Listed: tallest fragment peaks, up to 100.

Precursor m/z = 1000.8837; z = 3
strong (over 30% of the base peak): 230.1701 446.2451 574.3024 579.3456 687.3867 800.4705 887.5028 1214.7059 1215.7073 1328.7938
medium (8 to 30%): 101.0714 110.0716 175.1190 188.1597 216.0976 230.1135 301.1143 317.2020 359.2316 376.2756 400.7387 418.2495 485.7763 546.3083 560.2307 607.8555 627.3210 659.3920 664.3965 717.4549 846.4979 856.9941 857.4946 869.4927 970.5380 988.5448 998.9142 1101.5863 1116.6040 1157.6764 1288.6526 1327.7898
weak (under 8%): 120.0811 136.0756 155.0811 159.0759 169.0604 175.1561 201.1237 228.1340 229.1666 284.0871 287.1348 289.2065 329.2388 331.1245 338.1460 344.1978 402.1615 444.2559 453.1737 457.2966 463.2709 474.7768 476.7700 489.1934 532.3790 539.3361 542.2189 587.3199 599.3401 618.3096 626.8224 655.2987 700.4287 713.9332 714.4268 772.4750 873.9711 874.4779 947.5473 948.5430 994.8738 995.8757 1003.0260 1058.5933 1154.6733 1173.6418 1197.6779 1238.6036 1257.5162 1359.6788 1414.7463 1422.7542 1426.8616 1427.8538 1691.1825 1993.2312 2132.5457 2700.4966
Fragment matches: 175.1190 (y(1) +R), 532.3790 (y(2) +K(+229.16)), 717.4549 (y(4) +GQ), 359.2316 (y(4)++), 846.4979 (y(5) +E), 947.5473 (y(6) +T), 1157.6764 (y(8) +PL), 579.3456 (y(8)++), 1214.7059 (y(9) +G), 607.8555 (y(9)++), 1327.7898 (y(10) +I), 664.3965 (y(10)++), 1426.8616 (y(11) +V), 713.9332 (y(11)++), 856.9941 (y(14)++ +ASQ), 317.2020 (b(1) +(+229.16)-S), 446.2451 (b(2) +E), 574.3024 (b(3) +Q), 687.3867 (b(4) +L), 800.4705 (b(5) +L), 887.5028 (b(6) +S), 988.5448 (b(7) +T), 1116.6040 (b(8) +Q), 1288.6526 (b(10) +GD), 700.4287 (y(4)-NH3), 1197.6779 (y(9)-NH3), 599.3401 (y(9)-NH3++), 869.4927 (b(6)-H2O), 970.5380 (b(7)-H2O), 289.2065 (a(1)), 418.2495 (a(2)), 546.3083 (a(3)), 659.3920 (a(4)), 772.4750 (a(5)), 994.8738 (precursor-H2O+++), 155.0811 (GP internal), 159.0759 (AS internal), 201.1237 (LS internal), 216.0976 (SQ internal), 228.1340 (QV internal), 230.1135 (TQ internal), 287.1348 (TQG internal), 301.1143 (QGD internal), 331.1245 (GDAS internal), 402.1615 (TQGD internal), 101.0714 (immonium Q), 230.1701 (intact tag), 857.4946 (y(14)++ iso1), 948.5430 (y(6) iso1), 1215.7073 (y(9) iso1), 1328.7938 (y(10) iso1), 1427.8538 (y(11) iso1)
Peptide call: (+229.16)-SEQLLSTQGDASQVIGPLTEGQK(+229.16)R
Estimated confidence: 0.99
Mods: a TMT 6/10/11-plex tag on the N-terminus and a TMT 6/10/11-plex tag on K23; Calculated monoisotopic mass: 2999.6293 Da; Error: -0.0 ppm; Cleavages seen: 18 of 23; From protein: Conserved oligomeric Golgi complex subunit 5 (Cog5, Q8C0L8); Residues: 522-545; Protein's organism: Mus musculus

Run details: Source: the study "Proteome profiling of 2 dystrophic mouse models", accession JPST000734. Species sampled: Mus musculus. Peptides were produced with trypsin as the protease. Setup: Q Exactive, HCD.